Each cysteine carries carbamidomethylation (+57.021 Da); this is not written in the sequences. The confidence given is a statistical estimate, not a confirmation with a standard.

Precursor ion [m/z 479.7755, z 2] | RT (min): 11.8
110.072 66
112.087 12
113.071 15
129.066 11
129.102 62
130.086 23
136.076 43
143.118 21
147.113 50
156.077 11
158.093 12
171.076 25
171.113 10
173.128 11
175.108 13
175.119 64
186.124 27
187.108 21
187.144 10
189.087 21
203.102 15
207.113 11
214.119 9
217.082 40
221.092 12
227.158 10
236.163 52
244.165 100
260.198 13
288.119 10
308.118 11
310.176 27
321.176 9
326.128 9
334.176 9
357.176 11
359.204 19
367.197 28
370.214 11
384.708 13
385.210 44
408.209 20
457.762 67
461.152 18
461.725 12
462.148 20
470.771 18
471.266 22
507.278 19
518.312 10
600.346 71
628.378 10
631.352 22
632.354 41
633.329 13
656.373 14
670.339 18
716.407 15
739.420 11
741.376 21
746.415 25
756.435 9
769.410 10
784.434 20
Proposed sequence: TTRPSIQR
How sure: high, 95%
Chemical formula: C39H71N15O13
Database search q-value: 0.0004
Ion assignments:
175.119	y(1)
600.346	y(5)
203.102	b(2)
359.204	b(3)
656.373	b(6)
784.434	b(7)
158.093	y(1)-NH3
739.420	y(6)-NH3
370.214	y(6)-NH3²⁺
175.108	a(2)
628.378	a(6)
756.435	a(7)
470.771	prec-H2O²⁺
471.266	prec-NH3²⁺
112.087	imm. R-NH3

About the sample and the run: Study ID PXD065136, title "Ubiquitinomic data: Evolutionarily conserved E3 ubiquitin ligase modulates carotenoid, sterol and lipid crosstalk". The analysed material came from Phaffia rhodozyma. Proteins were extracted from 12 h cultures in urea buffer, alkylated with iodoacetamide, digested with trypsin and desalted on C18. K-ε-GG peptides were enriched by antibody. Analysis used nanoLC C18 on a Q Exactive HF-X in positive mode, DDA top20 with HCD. Recorded for this sample: strain: CBS 6938; genotype: wild type; material: cells; time: 12 h culture; extract: K-ε-GG ubiquitin remnant peptide enrichment. Digestion was done with trypsin. Run on Q Exactive HF-X, fragmented with HCD.